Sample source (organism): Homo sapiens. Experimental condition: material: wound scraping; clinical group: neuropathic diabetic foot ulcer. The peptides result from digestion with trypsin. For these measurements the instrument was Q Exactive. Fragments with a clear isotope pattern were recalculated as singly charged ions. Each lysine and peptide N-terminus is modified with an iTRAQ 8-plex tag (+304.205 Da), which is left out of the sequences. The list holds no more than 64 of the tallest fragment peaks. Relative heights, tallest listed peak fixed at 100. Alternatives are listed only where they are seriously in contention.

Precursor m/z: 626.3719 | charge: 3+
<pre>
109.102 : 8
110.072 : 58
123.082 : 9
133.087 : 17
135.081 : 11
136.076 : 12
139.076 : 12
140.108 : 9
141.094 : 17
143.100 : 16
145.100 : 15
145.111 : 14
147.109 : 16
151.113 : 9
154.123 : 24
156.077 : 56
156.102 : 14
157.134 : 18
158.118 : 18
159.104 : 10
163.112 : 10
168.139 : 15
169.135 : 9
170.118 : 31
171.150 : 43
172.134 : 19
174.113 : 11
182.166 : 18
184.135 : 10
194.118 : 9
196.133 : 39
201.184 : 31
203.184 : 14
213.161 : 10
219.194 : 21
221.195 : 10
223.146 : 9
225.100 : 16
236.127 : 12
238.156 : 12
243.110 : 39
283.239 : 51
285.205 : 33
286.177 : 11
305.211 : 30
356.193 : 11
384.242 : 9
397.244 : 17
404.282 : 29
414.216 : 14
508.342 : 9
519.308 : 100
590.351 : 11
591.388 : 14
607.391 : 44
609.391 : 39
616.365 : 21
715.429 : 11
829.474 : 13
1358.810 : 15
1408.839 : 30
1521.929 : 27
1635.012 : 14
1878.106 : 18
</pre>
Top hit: VDPVNFKLLSH
Assignment confidence: 0.99
Molecular formula: C73[13C]14H141N21[15N]2O22
Mass error: -5.0 ppm
Observed mass: 1876.094 Da
Residues the ladder does not order: F6-K7
Peak identities: 110.072 is immonium H | 156.077 is y1 | 225.100 is y2-H2O | 243.110 is y2 | 305.211 is tag ion | 356.193 is y3 | 404.282 is b1 | 519.308 is b2 | 616.365 is b3 | 715.429 is b4 | 829.474 is b5 | 1358.810 is y9 | 1408.839 is b7 | 1521.929 is b8 | 1635.012 is b9